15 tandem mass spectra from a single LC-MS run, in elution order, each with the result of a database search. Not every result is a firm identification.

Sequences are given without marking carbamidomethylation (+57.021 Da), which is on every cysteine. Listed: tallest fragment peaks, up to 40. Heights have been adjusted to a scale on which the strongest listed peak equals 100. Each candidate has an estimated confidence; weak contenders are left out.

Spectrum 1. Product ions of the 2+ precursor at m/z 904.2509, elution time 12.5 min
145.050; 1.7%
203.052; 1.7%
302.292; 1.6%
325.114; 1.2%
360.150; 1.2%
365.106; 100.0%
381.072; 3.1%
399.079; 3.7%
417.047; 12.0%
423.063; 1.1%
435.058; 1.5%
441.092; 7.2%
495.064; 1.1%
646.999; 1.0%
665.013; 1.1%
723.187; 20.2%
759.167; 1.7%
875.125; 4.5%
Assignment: no confident match
Observed mass: 1806.487 Da

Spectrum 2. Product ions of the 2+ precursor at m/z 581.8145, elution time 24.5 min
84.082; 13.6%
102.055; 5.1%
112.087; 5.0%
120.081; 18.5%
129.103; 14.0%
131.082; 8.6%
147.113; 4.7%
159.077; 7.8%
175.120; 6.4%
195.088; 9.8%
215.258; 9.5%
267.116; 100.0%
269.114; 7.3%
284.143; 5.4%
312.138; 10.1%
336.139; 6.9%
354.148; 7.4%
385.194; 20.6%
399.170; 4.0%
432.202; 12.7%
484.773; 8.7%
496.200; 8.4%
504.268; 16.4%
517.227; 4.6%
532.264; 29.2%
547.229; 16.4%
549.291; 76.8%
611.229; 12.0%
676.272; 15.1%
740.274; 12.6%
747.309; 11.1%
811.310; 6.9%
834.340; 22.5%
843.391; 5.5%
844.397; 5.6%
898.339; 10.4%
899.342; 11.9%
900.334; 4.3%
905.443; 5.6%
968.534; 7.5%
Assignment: GHPPVLASEGAK
Certainty: doubtful, 30%
Alternative assignments: something unlisted (leaning, 70%)
Observed mass: 1161.614 Da
Matched peaks:
mz,ion
84.082,immonium K-NH3
102.055,immonium E
129.103,y1-H2O
147.113,y1
195.088,b2
484.773,y10(2+)
968.534,y10

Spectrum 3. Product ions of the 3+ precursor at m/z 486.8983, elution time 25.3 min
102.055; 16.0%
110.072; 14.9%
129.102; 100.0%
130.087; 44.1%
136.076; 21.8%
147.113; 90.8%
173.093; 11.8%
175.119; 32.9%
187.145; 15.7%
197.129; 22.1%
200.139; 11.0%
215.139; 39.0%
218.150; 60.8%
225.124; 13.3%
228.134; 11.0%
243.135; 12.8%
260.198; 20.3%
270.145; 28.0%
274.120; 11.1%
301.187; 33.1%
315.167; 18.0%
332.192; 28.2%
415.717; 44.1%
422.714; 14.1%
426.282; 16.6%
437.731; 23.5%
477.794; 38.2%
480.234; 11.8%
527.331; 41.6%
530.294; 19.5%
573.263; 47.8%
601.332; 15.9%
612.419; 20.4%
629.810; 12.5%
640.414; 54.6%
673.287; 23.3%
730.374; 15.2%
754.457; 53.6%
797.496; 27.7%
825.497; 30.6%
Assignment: EALGEDTGEPERR
Certainty: leaning, 80%
Alternative assignments: something unlisted (doubtful, 20%)
Observed mass: 1457.673 Da
Matched peaks:
mz,ion
102.055,a1
173.093,a2
175.119,y1
422.714,y7(2+)
480.234,y8(2+)
573.263,y10(2+)
629.810,y11(2+)
Likely also present: RVAVTINAK, charge 2, m/z 486.30; its peaks: y1 147.113, y2 218.150, y3 332.192, b4 426.282, b5 527.331, b6 640.414, b7 754.457, b8 825.497

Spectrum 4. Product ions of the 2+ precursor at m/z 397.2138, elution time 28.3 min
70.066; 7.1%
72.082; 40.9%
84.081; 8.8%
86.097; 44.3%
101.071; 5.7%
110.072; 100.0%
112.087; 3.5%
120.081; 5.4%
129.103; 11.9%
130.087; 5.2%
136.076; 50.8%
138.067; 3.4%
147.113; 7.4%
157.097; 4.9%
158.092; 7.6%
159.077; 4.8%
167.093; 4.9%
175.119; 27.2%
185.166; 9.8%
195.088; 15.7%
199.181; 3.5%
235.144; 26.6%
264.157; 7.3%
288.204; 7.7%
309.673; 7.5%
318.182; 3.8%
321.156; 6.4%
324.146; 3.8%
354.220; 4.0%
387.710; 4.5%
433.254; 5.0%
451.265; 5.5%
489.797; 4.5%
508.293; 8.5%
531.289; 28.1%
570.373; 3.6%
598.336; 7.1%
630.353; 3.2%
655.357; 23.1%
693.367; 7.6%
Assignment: YVGGELR
Certainty: leaning, 65%
Alternative assignments: something unlisted (doubtful, 35%)
Observed mass: 792.413 Da
Matched peaks:
mz,ion
72.082,immonium V
86.097,immonium L/I
112.087,immonium R-NH3
129.103,int. VG-CO
136.076,immonium Y
157.097,int. VG
158.092,y1-NH3
175.119,y1
235.144,a2
288.204,y2
531.289,y5
630.353,y6

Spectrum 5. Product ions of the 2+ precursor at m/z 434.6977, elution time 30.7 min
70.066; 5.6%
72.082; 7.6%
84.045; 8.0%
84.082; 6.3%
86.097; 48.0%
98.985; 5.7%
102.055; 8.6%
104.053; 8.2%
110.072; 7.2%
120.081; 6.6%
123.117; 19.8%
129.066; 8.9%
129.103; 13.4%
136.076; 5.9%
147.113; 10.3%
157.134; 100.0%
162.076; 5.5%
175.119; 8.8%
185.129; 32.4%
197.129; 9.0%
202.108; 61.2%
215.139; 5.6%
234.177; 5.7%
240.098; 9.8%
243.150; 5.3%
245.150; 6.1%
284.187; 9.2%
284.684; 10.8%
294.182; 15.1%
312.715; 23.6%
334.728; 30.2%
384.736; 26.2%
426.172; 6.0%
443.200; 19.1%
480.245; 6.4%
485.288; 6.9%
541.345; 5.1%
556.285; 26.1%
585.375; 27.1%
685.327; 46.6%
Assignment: EQMADFK
Certainty: leaning, 70%
Alternative assignments: something unlisted (doubtful, 30%)
Observed mass: 867.381 Da
Matched peaks:
mz,ion
84.045,immonium E-H2O
84.082,immonium K-NH3
102.055,a1
104.053,immonium M
120.081,immonium F
129.103,y1-H2O
147.113,y1
240.098,b2-H2O
294.182,y2
480.245,y4

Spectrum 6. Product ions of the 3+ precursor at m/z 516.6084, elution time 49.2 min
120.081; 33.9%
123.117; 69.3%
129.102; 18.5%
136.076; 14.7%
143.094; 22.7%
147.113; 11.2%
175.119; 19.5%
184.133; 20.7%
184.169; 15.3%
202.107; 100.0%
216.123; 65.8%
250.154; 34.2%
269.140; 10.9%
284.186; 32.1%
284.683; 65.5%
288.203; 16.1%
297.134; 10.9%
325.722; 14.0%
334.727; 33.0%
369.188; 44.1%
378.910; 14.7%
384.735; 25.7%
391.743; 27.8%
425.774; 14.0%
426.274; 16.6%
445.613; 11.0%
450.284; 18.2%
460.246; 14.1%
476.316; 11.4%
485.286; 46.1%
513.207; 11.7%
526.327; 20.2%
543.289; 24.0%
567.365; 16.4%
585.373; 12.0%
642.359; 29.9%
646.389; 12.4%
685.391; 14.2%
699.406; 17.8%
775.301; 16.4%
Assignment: ARDSLVLAADM[Oxidation]IEK
Certainty: tentative, 55%
Alternative assignments: something unlisted (tentative, 45%)
Observed mass: 1546.803 Da
Matched peaks:
mz,ion
129.102,y1-H2O
147.113,y1
543.289,b5
642.359,b6

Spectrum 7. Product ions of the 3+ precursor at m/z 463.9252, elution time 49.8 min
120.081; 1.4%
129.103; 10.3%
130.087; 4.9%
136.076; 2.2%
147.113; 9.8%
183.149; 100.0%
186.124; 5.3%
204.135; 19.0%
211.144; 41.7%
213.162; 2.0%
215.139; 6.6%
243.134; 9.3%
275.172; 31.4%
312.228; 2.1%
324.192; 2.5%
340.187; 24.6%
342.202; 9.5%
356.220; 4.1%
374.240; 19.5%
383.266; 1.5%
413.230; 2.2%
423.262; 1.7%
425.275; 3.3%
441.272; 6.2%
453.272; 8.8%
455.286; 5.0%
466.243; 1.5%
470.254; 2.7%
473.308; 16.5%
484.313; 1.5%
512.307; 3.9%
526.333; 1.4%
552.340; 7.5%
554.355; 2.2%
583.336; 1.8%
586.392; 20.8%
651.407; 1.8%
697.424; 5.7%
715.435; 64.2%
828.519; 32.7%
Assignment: RQGQILEVFGSR
Certainty: tentative, 45%
Alternative assignments: something unlisted (tentative, 55%)
Observed mass: 1388.754 Da
Matched peaks:
mz,ion
120.081,immonium F
413.230,b7(2+)
466.243,y4
470.254,b4
583.336,b5

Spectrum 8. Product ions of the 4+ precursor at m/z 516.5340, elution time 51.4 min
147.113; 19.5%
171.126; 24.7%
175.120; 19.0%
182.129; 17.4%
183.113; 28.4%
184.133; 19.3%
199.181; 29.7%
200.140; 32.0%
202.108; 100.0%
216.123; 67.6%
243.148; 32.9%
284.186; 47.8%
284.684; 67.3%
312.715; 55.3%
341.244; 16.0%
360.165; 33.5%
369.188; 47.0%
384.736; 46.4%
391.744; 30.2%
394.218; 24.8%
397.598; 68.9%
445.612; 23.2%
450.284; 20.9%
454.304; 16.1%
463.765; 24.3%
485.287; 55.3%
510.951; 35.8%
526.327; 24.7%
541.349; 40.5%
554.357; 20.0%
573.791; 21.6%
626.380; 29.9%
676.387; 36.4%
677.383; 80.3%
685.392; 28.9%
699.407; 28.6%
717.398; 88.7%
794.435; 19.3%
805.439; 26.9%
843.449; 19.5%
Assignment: QVFTGPPENIRDHVIAAAK
Certainty: tentative, 50%
Alternative assignments: something unlisted (tentative, 50%)
Observed mass: 2062.107 Da
Matched peaks:
mz,ion
147.113,y1
200.140,a2
510.951,y14(3+)
717.398,y13(2+)
794.435,y15(2+)
843.449,b15-H2O(2+)

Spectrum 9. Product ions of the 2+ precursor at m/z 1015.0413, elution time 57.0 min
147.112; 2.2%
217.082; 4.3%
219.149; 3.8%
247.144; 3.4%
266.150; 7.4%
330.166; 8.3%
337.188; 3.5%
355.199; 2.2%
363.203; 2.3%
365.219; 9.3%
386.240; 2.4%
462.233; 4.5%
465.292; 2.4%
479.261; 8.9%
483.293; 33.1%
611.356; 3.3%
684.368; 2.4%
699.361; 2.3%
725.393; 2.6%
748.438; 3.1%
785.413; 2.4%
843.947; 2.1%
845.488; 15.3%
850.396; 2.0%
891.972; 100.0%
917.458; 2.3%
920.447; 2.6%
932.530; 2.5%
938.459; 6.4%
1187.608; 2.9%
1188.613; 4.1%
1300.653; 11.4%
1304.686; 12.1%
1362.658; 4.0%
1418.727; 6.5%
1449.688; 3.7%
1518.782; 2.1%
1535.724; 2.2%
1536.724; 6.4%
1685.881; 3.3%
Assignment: no confident match
Observed mass: 2028.068 Da

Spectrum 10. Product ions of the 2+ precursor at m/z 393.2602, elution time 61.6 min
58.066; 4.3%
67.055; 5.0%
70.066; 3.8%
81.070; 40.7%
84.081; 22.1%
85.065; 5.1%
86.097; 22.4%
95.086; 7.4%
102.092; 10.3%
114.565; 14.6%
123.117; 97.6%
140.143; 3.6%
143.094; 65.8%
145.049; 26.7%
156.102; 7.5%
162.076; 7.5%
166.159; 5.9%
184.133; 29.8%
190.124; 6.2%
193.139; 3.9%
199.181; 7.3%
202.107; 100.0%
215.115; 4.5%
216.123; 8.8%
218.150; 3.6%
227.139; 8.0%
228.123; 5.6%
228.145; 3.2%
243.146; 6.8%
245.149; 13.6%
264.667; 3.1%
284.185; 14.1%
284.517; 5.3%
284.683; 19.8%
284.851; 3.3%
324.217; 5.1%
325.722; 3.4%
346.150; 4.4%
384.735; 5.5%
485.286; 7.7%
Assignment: unidentified
Observed mass: 784.506 Da

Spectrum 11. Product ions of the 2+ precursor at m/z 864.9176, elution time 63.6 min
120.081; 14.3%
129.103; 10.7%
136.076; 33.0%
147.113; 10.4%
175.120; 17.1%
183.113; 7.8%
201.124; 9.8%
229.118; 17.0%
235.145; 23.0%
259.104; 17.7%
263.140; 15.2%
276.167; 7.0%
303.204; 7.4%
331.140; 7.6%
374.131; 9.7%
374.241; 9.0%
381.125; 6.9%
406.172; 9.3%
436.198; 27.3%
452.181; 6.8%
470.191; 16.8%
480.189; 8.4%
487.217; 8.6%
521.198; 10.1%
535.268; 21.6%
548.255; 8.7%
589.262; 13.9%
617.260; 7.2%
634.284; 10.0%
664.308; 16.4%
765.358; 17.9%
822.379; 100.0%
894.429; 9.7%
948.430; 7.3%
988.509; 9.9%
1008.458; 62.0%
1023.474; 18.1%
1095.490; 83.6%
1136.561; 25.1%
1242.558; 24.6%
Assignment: unidentified
Observed mass: 1727.821 Da
Some peaks fit a peptide that may have been co-isolated: LDSGNFSWGTEVCTR, charge 2, m/z 864.89; its peaks: y1 175.120, b2 229.118, y2 276.167, y3 436.198, b5 487.217, y4 535.268, b6 634.284, y5 664.308, y6 765.358, y7 822.379, y8 1008.458, y9 1095.490, y10 1242.558

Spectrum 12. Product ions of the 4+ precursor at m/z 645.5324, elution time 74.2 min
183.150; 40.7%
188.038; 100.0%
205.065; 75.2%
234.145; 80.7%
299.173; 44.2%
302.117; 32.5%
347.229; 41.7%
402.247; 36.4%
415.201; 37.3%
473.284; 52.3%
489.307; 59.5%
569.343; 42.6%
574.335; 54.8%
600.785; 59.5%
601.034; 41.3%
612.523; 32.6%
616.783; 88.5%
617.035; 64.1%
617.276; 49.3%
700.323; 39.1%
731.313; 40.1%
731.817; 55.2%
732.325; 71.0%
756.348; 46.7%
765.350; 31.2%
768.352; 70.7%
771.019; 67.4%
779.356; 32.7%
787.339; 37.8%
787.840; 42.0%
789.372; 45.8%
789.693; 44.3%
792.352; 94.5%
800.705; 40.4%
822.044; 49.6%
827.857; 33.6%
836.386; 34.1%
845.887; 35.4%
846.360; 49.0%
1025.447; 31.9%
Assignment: unknown
Observed mass: 2578.100 Da

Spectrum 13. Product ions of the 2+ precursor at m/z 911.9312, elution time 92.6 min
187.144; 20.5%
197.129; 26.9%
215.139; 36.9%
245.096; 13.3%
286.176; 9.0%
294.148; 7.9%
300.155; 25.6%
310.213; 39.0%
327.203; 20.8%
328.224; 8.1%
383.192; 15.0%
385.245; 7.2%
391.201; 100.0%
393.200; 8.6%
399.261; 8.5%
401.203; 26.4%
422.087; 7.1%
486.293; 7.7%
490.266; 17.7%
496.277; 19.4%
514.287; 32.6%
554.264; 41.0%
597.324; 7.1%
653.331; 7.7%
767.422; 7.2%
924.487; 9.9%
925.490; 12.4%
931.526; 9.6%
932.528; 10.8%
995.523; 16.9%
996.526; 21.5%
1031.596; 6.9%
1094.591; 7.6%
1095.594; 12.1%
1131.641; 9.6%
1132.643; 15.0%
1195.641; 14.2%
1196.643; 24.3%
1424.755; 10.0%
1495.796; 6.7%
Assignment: unassigned
Observed mass: 1821.848 Da
Some peaks fit a peptide that may have been co-isolated: ITLADITVASALVYPM[Oxidation]K, charge 2, m/z 911.51; its peaks: b2 215.139, y2 294.148, b3 328.224, y3 391.201, b4 399.261, b5 514.287, y4 554.264, y5 653.331, y8 924.487, y9 995.523, y10 1094.591, y11 1195.641

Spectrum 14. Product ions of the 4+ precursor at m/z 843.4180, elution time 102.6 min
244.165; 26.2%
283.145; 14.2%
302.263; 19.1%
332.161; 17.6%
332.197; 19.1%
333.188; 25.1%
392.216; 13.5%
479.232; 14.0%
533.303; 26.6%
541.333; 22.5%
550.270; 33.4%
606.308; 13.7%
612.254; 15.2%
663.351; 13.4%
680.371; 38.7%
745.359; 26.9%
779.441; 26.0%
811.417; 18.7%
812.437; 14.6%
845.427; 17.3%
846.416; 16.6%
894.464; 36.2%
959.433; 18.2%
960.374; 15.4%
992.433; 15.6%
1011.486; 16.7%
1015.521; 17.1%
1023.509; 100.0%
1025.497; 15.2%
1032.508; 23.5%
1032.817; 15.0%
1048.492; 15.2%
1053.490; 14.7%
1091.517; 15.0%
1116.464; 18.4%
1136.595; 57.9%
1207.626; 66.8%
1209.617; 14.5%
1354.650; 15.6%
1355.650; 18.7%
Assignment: no peptide assigned
Observed mass: 3369.643 Da
Some peaks fit a peptide that may have been co-isolated: AFLM[Oxidation]AIEDVFSITGR, charge 2, m/z 843.43; its peaks: b3 332.197, y3 333.188, b4 479.232, y5 533.303, b5 550.270, b6 663.351, y6 680.371, y7 779.441, y8 894.464, y9 1023.509, y10 1136.595, y11 1207.626

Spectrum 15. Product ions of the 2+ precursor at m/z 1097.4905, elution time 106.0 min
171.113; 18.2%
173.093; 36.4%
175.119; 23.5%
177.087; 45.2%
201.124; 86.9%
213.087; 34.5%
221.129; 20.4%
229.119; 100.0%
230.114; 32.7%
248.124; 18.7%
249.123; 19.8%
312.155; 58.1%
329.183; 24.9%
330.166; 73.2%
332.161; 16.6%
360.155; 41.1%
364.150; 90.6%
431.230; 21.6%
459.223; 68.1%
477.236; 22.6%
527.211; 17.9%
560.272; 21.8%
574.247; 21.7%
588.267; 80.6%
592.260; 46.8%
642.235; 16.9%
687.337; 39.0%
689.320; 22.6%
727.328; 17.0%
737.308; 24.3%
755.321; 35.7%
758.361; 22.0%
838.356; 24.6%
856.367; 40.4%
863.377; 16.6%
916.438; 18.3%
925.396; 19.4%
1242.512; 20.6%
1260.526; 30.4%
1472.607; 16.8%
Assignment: no peptide assigned
Observed mass: 2192.966 Da

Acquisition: Sample source (organism): Ectocarpus siliculosus. Conditions of this sample: strain: Ec32; material: histones from isolated nuclei; extract: acid-extracted histones, SDS-PAGE gel band, protease digest. Digestion of the proteins employed trypsin. Peptides were fragmented with HCD and the spectra were recorded on Q Exactive HF-X.